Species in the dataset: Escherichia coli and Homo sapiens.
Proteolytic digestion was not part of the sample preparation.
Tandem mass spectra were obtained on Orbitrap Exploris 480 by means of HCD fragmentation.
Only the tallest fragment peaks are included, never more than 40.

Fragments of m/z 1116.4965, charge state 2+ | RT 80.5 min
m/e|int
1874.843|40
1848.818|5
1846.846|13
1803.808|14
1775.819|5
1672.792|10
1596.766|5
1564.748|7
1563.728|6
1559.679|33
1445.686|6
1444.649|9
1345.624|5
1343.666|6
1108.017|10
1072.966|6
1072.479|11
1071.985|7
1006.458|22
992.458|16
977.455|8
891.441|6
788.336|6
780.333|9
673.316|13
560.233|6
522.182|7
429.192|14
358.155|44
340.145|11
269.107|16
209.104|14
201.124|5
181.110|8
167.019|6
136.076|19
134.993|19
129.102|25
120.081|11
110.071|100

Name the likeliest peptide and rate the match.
{"YDNEFGYSNRVVDLMAHMA": 0.99}

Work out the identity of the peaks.
imm(H) = 110.07, imm(F) = 120.08, imm(Y) = 136.08, int. AH-28 = 181.11, int. AH = 209.10, int. HM = 269.11, y3-18 = 340.15, y3 = 358.16, y4 = 429.19, b4 = 522.18, y5 = 560.23, y6 = 673.32, b13^2+ = 780.33, y7 = 788.34, y17^2+ = 977.46, b17^2+ = 1006.46, b18^2+ = 1071.99, b18^2+ 13C = 1072.48, y12 = 1343.67, b12 = 1444.65, b13 = 1559.68, y14 = 1563.73, b14 = 1672.79, a15 = 1775.82, b15 = 1803.81, a16 = 1846.85, b16 = 1874.84

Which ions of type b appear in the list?
b4, b12, b13, b14, b15, b16, b17 and b18.

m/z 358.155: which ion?
It is y3 at m/z 358.155: the last 3 residues (HMA), charge 1+.

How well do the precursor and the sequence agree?
We calculate m/z 1116.4961, so the error is +0.4 ppm.